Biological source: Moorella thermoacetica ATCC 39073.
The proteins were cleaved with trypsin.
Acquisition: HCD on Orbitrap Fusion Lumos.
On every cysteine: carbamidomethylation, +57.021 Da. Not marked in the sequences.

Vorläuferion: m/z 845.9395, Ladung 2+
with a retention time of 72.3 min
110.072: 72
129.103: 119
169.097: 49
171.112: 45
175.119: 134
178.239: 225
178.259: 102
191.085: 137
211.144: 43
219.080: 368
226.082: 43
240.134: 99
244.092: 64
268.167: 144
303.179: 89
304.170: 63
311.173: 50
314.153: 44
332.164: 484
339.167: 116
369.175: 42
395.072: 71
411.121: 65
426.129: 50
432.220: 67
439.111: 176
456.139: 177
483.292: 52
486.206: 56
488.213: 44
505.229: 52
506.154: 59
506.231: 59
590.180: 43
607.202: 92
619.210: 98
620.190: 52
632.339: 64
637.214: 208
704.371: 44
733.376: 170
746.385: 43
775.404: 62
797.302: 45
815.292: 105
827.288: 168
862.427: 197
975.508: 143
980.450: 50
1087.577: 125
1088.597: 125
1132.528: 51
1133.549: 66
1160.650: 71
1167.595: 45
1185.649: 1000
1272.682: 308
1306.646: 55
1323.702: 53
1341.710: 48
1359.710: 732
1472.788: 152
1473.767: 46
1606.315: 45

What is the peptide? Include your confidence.
#1 M[+15.9949]AISSPLLETSIEGAR [very high]

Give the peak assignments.
175.119 is y(1)+ | 303.179 is y(3)+ | 432.220 is y(4)+ | 632.339 is y(6)+ | 733.376 is y(7)+ | 862.427 is y(8)+ | 975.508 is y(9)+ | 1088.597 is y(10)+ | 1185.649 is y(11)+ | 1272.682 is y(12)+ | 1359.710 is y(13)+ | 1472.788 is y(14)+ | 219.080 is b(2)+ | 332.164 is b(3)+ | 506.231 is b(5)+ | 1341.710 is y(13)-H2O+ | 268.167 is b(3)-CH4SO+ | 314.153 is b(3)-H2O+ | 488.213 is b(5)-H2O+ | 191.085 is a(2)+ | 304.170 is a(3)+ | 211.144 is internal PL